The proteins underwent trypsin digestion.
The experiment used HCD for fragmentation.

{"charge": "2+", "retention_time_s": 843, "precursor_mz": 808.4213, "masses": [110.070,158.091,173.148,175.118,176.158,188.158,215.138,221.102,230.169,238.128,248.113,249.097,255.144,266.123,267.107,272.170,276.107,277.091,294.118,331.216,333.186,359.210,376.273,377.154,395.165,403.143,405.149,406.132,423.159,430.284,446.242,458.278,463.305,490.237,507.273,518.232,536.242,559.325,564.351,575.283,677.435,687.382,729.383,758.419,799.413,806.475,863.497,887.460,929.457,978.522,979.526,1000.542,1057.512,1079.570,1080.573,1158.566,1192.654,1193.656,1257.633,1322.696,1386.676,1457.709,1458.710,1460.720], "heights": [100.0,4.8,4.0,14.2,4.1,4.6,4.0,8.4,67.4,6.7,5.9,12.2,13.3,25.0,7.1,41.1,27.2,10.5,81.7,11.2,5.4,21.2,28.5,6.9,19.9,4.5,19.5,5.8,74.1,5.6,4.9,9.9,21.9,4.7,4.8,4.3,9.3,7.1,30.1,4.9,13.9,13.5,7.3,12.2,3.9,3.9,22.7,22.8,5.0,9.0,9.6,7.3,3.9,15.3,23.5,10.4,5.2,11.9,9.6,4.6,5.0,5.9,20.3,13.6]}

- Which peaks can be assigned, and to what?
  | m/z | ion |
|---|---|
| 175.12 | y1 |
| 272.17 | y2 |
| 729.38 | y6 |
| 929.46 | y8 |
| 1057.51 | y9 |
| 1158.57 | y10 |
| 1257.63 | y11 |
| 359.21 | b1 |
| 458.28 | b2 |
| 559.33 | b3 |
| 687.38 | b4 |
| 758.42 | b5 |
| 887.46 | b6 |
| 1000.54 | b7 |
| 158.09 | y1-NH3 |
| 255.14 | y2-NH3 |
| 331.22 | a1 |
| 430.28 | a2 |
| 799.41 | parent-H2O 2+ |
| 230.17 | tag ion |

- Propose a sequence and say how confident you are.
  [TMT6plex]-EVTQAELTNEPR [0.99]

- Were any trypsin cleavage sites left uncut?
  There are none.

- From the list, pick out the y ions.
  y1, y2, y6, y8, y9, y10 and y11.

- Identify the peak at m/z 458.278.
  Ion: b2. m/z: 458.278. Corresponds to the first 2 residues (EV), charge 1+.